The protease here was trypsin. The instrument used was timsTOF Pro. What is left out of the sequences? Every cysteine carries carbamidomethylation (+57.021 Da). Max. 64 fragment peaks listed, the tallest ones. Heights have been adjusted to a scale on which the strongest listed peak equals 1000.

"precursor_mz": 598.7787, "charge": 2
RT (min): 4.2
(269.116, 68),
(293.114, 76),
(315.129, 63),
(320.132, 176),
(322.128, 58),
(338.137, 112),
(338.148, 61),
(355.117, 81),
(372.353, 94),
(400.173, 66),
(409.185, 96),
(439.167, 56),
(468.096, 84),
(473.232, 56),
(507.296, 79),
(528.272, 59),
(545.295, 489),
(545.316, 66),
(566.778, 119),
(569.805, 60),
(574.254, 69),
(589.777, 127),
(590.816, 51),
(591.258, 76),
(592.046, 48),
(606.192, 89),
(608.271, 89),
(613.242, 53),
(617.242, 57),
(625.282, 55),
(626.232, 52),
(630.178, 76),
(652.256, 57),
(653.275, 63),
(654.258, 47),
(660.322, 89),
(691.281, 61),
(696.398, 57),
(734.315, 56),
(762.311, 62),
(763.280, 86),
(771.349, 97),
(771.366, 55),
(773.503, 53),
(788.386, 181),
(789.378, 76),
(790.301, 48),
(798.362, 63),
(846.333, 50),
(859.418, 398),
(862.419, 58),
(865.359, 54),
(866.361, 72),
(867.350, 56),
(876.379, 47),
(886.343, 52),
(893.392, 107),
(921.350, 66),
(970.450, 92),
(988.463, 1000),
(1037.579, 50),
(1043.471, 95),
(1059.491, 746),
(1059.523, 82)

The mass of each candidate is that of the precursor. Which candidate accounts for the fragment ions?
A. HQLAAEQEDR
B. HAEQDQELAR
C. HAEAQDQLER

HAEAQDQLER, candidate C. Matched b and y ions by option: 1 for A, 4 for B and 9 for C.

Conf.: high, 99%
Matched peaks:
315.129: internal-AQD
320.132: b3-H2O
338.148: b3
409.185: b4
528.272: y4-NH3
545.295: y4
589.777: prec-H2O^2+
652.256: b6
660.322: y5
762.311: b7-H2O
763.280: b7-NH3
771.366: y6-NH3
788.386: y6
859.418: y7
876.379: b8-NH3
893.392: b8
970.450: y8-H2O
988.463: y8
1059.491: y9